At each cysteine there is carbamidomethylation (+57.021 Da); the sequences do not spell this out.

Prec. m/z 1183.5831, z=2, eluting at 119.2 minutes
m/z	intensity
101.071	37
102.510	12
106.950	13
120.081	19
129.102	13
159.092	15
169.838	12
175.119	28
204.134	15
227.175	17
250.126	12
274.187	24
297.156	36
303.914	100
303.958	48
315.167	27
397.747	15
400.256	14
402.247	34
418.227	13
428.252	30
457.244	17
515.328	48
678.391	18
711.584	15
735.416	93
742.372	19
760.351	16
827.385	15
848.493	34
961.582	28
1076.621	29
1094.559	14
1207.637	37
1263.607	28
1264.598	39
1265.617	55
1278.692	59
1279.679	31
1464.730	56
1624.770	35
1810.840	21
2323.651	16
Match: VSQLQDACGEAMDLLGYLQVR
ID confidence: almost certain
Modified residues: only the fixed ones
Elemental formula: C100H164N28O34S2
Theoretical neutral mass: 2365.1406 Da
Mass error: +4.7 ppm
Explained intensity: 58%
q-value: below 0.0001
Protein match: Carbohydrate sulfotransferase 4 (Chst4, Q9R1I1)
Location: 342-362
Organism: Mus musculus
Measured neutral mass: 2365.152 Da
Stretches of unproven order: V1-Q3, D6-A7, G9-E10
Peak annotations: 735.416 -> y_6 | 1278.692 -> y_11 | 1464.730 -> y_13 | 515.328 -> y_4 | 1207.637 -> y_10 | 101.071 -> imm Q | 297.156 -> b_3-H2O | 1624.770 -> y_14 | 402.247 -> y_3 | 848.493 -> y_7 | 428.252 -> b_4 | 1076.621 -> y_9 | 175.119 -> y_1 | 961.582 -> y_8 | 315.167 -> b_3 | 274.187 -> y_2 | 1810.840 -> y_16 | 742.372 -> b_7 | 678.391 -> y_5 | 227.175 -> int LL | 400.256 -> a_4

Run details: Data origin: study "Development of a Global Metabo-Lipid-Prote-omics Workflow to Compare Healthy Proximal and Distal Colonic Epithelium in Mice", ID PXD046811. Organism: Mus musculus. Sample conditions: genotype: wild type; health: healthy. Cleavage enzyme: trypsin. The spectra come from Q Exactive HF-X, and fragmentation was by HCD.